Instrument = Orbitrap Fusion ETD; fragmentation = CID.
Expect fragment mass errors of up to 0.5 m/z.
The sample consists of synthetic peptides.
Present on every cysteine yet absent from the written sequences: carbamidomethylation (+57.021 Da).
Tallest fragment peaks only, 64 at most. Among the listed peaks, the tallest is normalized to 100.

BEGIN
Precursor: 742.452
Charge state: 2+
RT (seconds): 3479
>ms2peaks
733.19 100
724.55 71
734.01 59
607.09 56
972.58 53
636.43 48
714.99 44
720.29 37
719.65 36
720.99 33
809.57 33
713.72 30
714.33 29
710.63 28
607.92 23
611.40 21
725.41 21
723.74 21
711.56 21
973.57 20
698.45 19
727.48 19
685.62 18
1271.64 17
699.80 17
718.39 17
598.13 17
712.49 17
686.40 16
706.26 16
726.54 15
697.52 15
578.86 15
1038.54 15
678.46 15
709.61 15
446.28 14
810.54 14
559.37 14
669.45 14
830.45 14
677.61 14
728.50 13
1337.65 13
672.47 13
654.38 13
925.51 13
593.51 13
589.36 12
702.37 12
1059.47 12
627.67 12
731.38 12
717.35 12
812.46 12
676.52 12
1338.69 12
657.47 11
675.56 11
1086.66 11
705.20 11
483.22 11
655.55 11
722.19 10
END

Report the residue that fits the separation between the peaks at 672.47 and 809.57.
Spacing 137.10 -> histidine (H), residue mass 137.06.

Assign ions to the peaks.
{"y4": 446.28, "y5": 559.37, "y10(2+)": 578.86, "y11(2+)": 636.43, "y6": 672.47, "b6": 675.56, "p-H2O(2+)": 733.19, "y7": 809.57, "y7 M+1": 810.54, "b7": 812.46, "b8": 925.51, "y8": 972.58, "y8 M+1": 973.57, "b9": 1038.54, "y11": 1271.64, "b12": 1337.65, "b12 M+1": 1338.69}

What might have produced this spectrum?
LVDALYHLLSIVK [99%]